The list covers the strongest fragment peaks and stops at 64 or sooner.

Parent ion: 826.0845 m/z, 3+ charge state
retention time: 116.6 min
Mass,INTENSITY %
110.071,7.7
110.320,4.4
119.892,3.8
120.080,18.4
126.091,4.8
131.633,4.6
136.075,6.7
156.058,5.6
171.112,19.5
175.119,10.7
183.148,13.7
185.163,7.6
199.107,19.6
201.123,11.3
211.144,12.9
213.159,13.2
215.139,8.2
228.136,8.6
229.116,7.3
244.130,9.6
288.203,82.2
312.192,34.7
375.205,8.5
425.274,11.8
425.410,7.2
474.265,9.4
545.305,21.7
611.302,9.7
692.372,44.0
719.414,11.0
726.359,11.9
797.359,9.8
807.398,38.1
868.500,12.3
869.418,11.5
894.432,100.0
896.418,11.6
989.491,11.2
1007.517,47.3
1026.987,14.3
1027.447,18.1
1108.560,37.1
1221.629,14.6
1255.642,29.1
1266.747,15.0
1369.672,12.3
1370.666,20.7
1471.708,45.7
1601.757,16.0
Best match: TPIISAVGHETDFTLSDFAADIR
Match confidence: high
Close rivals: none
Monoisotopic mass: 2475.2282 Da; Intensity explained: 75%; Bonds covered: 16 of 22; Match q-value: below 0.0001; From protein: Exodeoxyribonuclease 7 large subunit (xseA, P67449); Protein's organism: Staphylococcus aureus; Measured neutral mass: 2475.232 Da; Residues whose order the peaks leave open: T1-P2, S5-G8, H9-E10, A20-D21
Peak assignments: {"immonium H": 110.071, "immonium F": 120.080, "a2": 171.112, "y1": 175.119, "int. PI-CO": 183.148, "b2": 199.107, "int. IS": 201.123, "int. PI": 211.144, "int. TL": 215.139, "int. AVG": 228.136, "y2": 288.203, "b3": 312.192, "b4": 425.274, "y4": 474.265, "y5": 545.305, "b12++": 611.302, "y6": 692.372, "b14-H2O++": 726.359, "y7": 807.398, "y15++": 869.418, "y8": 894.432, "y9": 1007.517, "y10": 1108.560, "y11": 1255.642, "y12": 1370.666, "y13": 1471.708}

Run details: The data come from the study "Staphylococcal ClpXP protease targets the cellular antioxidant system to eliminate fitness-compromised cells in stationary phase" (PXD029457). The material is from Staphylococcus aureus. The study asks how Staphylococcus aureus maintains population fitness in stationary phase after growth with excess glucose, proposing that acetate-induced protein damage triggers ClpXP-dependent cell death by degrading antioxidant capacity. Proteomes of a clpP mutant and wild type were compared in stationary phase, with three biological replicates per group. The proteins underwent trypsin digestion. Spectra were acquired on Orbitrap Fusion Lumos.